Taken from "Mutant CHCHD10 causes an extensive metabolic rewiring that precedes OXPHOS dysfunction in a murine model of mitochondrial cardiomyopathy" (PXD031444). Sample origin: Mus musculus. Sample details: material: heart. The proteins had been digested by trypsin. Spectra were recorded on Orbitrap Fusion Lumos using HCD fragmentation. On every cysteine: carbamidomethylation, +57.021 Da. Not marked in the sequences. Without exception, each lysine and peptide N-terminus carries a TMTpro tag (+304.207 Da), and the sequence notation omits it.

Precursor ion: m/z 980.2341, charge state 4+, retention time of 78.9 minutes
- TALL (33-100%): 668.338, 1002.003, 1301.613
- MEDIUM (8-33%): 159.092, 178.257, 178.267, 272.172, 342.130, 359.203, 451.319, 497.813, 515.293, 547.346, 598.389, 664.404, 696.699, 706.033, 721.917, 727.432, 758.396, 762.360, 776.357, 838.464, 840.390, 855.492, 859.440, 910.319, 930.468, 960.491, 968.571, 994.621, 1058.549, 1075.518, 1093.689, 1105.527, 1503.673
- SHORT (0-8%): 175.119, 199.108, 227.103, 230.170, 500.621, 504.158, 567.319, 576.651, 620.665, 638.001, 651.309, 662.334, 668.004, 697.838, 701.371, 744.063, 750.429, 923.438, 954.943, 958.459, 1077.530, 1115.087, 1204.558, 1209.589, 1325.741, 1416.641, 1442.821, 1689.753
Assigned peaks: y1 at 175.119, y2 at 272.172, y3 at 359.203, y5 at 515.293, y6 at 701.371, y7 at 758.396, y8 at 859.440, y9 at 960.491, y10 at 1075.518, y11 at 1204.558, y12 at 1301.613, y12^2+ at 651.309, y13 at 1416.641, y14 at 1503.673, y15 at 1689.753, y17^2+ at 958.459, b3 at 994.621, b3^2+ at 497.813, b4 at 1093.689, b4^2+ at 547.346, b6^2+ at 664.404, b7 at 1442.821, b7^2+ at 721.917, b8^2+ at 750.429, b8^3+ at 500.621, b10^3+ at 576.651, b12^2+ at 1002.003, b12^3+ at 668.338, b13^2+ at 1058.549, b13^3+ at 706.033, b14^2+ at 1115.087, internal PE-28 at 199.108, internal PE at 227.103, internal DPE at 342.130, internal PMCD at 504.158, imm W at 159.092
Peptide call: KQEVPHDGPMCDLLWSDPEDTTGWGVSPR
Estimated confidence: near certain, 99%
Next best: none
Modifications: only the fixed ones
Molecular formula: C159[13C]14H263N41[15N]4O54S2
Calculated monoisotopic mass: 3916.9010 Da
Error: +1.6 ppm
Backbone bonds with an ion: 22 of 28
Species: Mus musculus
Measured neutral mass: 3916.907 Da
Stretches of unproven order: K1-E3, P5-H6, P9-M10, C11-D12, G25-V26